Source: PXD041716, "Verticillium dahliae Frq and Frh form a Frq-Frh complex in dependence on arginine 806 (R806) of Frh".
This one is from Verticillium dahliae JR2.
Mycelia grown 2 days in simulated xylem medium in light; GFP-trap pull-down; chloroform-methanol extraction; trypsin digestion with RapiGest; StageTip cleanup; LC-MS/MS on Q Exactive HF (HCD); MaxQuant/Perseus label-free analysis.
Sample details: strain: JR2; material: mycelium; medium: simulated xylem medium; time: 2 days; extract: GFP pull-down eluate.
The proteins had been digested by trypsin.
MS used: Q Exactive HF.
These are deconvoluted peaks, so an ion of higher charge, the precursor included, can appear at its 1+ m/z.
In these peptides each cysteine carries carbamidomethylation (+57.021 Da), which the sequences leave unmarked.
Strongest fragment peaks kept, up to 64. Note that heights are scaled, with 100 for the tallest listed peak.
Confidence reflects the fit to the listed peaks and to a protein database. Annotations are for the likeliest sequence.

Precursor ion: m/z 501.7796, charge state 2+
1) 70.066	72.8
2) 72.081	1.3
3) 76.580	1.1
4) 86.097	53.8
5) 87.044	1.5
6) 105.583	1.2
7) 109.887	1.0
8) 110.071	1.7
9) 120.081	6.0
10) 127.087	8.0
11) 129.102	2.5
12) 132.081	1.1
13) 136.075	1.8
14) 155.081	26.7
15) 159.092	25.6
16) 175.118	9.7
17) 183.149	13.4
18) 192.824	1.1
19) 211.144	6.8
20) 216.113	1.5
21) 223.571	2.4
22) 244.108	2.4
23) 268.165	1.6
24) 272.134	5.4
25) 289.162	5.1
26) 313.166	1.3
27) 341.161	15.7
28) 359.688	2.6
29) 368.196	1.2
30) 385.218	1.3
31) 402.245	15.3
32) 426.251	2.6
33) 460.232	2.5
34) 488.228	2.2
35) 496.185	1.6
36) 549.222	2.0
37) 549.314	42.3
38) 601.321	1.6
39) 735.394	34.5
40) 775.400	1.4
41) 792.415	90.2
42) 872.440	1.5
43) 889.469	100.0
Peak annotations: y1 at 175.118, y2 at 289.162, y3 at 402.245, y4 at 549.314, y5 at 735.394, y5^2 at 368.196, y6 at 792.415, y7 at 889.469, b2 at 211.144, b3 at 268.165, y2-NH3 at 272.134, y3-NH3 at 385.218, y5-NH3^2 at 359.688, y7-NH3 at 872.440, a2 at 183.149, internal PG-CO at 127.087, internal PG at 155.081, internal GW-CO at 216.113, internal GW at 244.108, internal PGW at 341.161, internal PGWF at 488.228, imm P at 70.066, imm L/I at 86.097, imm F at 120.081, imm W at 159.092
First choice: IPGWFLNR (high)
PTMs: none | Matched intensity: 95% | Cleavages seen: 7 of 7 | Source protein: 40S ribosomal protein S18 (BJF96_g1810, A0A2J8EQ20) | Protein positions: 81-88 | Taxon: Verticillium dahliae | Stretches of unproven order: none